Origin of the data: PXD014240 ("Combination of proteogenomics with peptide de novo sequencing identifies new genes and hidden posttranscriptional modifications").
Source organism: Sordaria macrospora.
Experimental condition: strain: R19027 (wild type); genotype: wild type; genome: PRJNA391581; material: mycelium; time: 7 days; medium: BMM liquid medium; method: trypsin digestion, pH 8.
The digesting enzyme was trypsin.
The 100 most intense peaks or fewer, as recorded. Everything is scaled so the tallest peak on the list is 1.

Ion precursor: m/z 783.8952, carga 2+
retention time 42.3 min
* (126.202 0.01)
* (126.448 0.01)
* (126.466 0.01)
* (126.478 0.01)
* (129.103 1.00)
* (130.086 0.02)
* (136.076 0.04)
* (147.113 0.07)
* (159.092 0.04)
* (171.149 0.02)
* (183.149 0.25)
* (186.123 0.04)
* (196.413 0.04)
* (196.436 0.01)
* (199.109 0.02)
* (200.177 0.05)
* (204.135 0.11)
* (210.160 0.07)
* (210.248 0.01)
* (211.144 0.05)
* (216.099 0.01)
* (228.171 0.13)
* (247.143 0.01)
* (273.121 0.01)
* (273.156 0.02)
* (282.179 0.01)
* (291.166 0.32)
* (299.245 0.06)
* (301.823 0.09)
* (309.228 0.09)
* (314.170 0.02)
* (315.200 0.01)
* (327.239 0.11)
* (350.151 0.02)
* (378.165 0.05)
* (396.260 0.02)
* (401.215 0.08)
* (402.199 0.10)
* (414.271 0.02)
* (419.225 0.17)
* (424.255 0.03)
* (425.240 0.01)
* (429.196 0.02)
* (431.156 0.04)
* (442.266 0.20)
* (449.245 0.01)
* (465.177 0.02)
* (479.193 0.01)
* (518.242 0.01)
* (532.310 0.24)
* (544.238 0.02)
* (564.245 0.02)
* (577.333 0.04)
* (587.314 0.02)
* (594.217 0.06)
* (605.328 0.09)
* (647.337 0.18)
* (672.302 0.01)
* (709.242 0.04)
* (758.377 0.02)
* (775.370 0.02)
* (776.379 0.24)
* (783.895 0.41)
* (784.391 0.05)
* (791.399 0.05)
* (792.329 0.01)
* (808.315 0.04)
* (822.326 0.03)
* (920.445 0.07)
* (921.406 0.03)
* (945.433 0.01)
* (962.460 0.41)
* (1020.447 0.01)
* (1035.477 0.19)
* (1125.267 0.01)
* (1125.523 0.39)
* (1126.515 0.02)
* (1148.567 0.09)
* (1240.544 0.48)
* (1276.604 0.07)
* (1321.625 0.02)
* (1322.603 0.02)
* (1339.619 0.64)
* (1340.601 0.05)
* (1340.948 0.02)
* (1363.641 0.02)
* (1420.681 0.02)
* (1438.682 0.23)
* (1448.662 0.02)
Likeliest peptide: KVVDYWEDIQSGK
How sure: 0.99
Other contenders: none found
Mods: none; Molecular formula: C71H107N17O23; Calculated mass: 1565.7726 Da; Explained intensity: 88%; Cleavages seen: 12 of 12; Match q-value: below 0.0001; From protein: Uncharacterized protein (SMACR_07760, A0A8S8ZPT6); Taxon: Sordaria macrospora; Neutral mass: 1565.776 Da
Interpreted peaks: 129.103 is y1-18 | 130.086 is y1-17 | 136.076 is immonium Y | 147.113 is y1 | 159.092 is immonium W | 186.123 is y2-18 | 200.177 is a2 | 204.135 is y2 | 210.160 is b2-18 | 211.144 is b2-17 | 216.099 is int QS | 228.171 is b2 | 273.121 is int QSG | 273.156 is y3-18 | 291.166 is y3 | 299.245 is a3 | 309.228 is b3-18 | 314.170 is int VVD | 327.239 is b3 | 350.151 is int YW | 378.165 is int VDY | 401.215 is y4-18 | 402.199 is y4-17 | 414.271 is a4 | 419.225 is y4 | 424.255 is b4-18 | 425.240 is b4-17 | 431.156 is int WED | 442.266 is b4 | 465.177 is int DYW | 479.193 is int YWE | 518.242 is b8^2+ | 532.310 is y5 | 544.238 is int WEDI | 564.245 is int VDYW | 577.333 is a5 | 587.314 is b5-18 | 594.217 is int DYWE | 605.328 is b5 | 647.337 is y6 | 758.377 is y7-18 | 775.370 is precursor-17^2+ | 776.379 is y7 | 783.895 is precursor^2+ | 784.391 is precursor^2+ isotope | 791.399 is b6 | 920.445 is b7 | 945.433 is y8-17 | 962.460 is y8 | 1035.477 is b8 | 1125.523 is y9 | 1148.567 is b9 | 1240.544 is y10 | 1322.603 is y11-17 | 1339.619 is y11 | 1363.641 is b11 | 1420.681 is b12 | 1438.682 is y12